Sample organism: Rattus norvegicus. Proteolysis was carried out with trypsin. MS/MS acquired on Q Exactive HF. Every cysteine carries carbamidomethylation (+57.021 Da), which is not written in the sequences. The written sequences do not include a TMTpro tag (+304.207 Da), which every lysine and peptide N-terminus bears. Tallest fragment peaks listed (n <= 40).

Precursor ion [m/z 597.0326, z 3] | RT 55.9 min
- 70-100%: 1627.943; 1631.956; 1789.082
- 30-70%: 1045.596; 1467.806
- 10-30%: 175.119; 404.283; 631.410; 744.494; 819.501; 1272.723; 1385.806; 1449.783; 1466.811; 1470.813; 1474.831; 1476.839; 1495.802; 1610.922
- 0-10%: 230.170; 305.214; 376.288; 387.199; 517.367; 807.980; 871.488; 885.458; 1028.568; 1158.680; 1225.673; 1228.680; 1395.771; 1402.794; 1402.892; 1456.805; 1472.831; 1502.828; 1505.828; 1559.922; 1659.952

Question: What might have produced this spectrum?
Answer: {"VLNLPEKPDR": "99%"}

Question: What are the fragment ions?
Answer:
* 175.119 = y1
* 305.214 = intact tag
* 376.288 = a1
* 387.199 = y3
* 404.283 = b1
* 517.367 = b2
* 631.410 = b3
* 744.494 = b4
* 819.501 = y4
* 871.488 = int(PEKPD)
* 1028.568 = y6-NH3
* 1045.596 = y6
* 1158.680 = y7
* 1272.723 = y8
* 1385.806 = y9
* 1402.892 = b7
* 1789.082 = precursor

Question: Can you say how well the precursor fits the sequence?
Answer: Error in ppm: +0.3 (calculated m/z 597.0324).

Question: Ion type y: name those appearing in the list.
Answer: y1, y3, y4, y6, y7, y8 and y9.